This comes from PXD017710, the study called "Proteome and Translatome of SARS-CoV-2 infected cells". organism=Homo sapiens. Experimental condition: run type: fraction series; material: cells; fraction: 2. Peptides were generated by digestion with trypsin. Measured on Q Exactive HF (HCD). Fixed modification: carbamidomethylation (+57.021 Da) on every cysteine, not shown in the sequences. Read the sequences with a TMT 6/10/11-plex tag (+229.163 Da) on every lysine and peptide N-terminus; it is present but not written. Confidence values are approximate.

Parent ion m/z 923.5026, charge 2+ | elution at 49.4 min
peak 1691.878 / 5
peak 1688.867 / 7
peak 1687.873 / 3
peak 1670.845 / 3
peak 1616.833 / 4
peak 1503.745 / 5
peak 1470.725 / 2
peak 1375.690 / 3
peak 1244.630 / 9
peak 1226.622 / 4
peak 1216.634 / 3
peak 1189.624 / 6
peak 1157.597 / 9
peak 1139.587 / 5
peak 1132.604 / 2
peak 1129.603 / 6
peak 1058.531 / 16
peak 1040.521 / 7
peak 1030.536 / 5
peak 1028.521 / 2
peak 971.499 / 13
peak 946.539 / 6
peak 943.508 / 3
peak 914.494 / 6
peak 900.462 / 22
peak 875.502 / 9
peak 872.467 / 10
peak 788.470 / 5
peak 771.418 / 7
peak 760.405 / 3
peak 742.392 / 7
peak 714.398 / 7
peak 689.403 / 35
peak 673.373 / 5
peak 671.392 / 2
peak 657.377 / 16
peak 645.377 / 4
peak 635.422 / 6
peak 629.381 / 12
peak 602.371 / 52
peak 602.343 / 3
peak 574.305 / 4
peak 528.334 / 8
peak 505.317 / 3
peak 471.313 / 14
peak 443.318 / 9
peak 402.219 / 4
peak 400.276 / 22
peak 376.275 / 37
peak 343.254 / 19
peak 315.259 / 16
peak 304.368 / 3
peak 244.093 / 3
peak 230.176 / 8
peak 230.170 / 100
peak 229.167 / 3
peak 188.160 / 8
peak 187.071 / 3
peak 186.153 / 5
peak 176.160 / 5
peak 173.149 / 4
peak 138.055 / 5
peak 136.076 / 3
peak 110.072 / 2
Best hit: LGAGEGGEASVSPEK 0.99
Modifications: only the fixed ones; Theoretical neutral mass: 1844.9886 Da; Share of listed intensity explained: 83%; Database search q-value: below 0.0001; Taxon: Homo sapiens; Observed mass: 1844.991 Da
Explained peaks:
  376.275 y1
  505.317 y2
  602.371 y3
  689.403 y4
  788.470 y5
  875.502 y6
  946.539 y7
  1132.604 y9
  1189.624 y10
  1375.690 y12
  1503.745 y14
  343.254 b1
  400.276 b2
  471.313 b3
  528.334 b4
  657.377 b5
  714.398 b6
  771.418 b7
  900.462 b8
  971.499 b9
  1058.531 b10
  1157.597 b11
  1244.630 b12
  1470.725 b14
  671.392 y4-H2O
  1040.521 b10-H2O
  1139.587 b11-H2O
  1226.622 b12-H2O
  315.259 a1
  443.318 a3
  629.381 a5
  872.467 a8
  943.508 a9
  1030.536 a10
  1129.603 a11
  1216.634 a12
  914.494 precursor-H2O²⁺
  187.071 int. GE
  244.093 int. GEG
  230.170 tag ion